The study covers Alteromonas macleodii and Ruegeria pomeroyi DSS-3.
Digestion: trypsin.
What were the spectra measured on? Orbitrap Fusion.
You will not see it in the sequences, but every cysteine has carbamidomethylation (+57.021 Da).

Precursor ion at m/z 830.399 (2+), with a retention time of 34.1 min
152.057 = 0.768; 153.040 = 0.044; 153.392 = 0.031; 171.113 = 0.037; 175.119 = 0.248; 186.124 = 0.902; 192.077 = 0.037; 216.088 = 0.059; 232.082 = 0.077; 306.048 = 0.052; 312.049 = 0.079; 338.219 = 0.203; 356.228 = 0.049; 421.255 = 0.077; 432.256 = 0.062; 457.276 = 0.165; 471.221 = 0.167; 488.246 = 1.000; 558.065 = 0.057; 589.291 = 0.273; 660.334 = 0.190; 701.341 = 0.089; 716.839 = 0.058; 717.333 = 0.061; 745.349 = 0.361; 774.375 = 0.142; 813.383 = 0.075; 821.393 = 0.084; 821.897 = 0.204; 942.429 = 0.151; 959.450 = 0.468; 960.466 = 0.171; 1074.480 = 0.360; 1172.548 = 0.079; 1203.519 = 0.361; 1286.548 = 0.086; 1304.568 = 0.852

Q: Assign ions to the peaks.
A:
175.12: y1 +R
488.25: y4 +PSE
589.29: y5 +T
660.33: y6 +A
774.38: y7 +N
959.45: y9 +QG
1074.48: y10 +D
1203.52: y11 +E
1304.57: y12 +T
716.84: y13^2+ +K
745.35: y14^2+ +G
171.11: b2 +GL
356.23: b4 +GK
457.28: b5 +T
701.34: b7 +ED
1172.55: b12
471.22: y4-17
813.38: y8-18
942.43: y9-17
1286.55: y12-18
338.22: b4-18
821.39: prec-18^2+
821.90: prec-17^2+
186.12: int. GK

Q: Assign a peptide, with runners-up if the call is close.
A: GLGKTEDQGNATPSER 0.99

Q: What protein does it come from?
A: Uncharacterized protein (SPO0644, Q5LVQ6, Ruegeria pomeroyi), residues 111 to 126.

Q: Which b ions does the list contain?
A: b2, b4, b5, b7 and b12.